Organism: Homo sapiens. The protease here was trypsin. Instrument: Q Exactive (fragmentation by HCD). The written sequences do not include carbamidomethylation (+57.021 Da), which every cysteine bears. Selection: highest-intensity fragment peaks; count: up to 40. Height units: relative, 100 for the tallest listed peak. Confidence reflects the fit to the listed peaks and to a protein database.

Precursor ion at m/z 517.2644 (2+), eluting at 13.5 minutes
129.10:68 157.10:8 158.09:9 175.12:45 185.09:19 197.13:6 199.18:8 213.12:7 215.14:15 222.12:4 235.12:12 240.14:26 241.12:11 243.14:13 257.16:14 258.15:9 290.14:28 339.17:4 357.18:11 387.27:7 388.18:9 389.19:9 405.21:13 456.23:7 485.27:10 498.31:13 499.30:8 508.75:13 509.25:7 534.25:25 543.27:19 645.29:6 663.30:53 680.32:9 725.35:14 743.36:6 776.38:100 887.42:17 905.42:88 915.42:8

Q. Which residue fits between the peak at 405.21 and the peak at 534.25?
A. Taking the difference yields 129.04, in agreement with glutamate (E), residue mass 129.04.

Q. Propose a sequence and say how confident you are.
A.
  KEIEETER (near certain)

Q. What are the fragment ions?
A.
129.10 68 n/a
157.10 8 n/a
158.09 9 y1-NH3
175.12 45 y1
185.09 19 n/a
197.13 6 n/a
199.18 8 n/a
213.12 7 n/a
215.14 15 int. EI-CO
222.12 4 n/a
235.12 12 n/a
240.14 26 b2-H2O
241.12 11 b2-NH3
243.14 13 int. EI
257.16 14 n/a
258.15 9 b2
290.14 28 n/a
339.17 4 n/a
357.18 11 n/a
387.27 7 n/a
388.18 9 y3-NH3
389.19 9 n/a
405.21 13 y3
456.23 7 n/a
485.27 10 n/a
498.31 13 n/a
499.30 8 n/a
508.75 13 precursor-NH3(2+)
509.25 7 n/a
534.25 25 y4
543.27 19 n/a
645.29 6 y5-H2O
663.30 53 y5
680.32 9 n/a
725.35 14 n/a
743.36 6 n/a
776.38 100 y6
887.42 17 y7-H2O
905.42 88 y7
915.42 8 n/a

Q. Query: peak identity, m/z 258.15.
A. What appears at m/z 258.15 is b2, namely the first 2 residues (KE), charge 1+.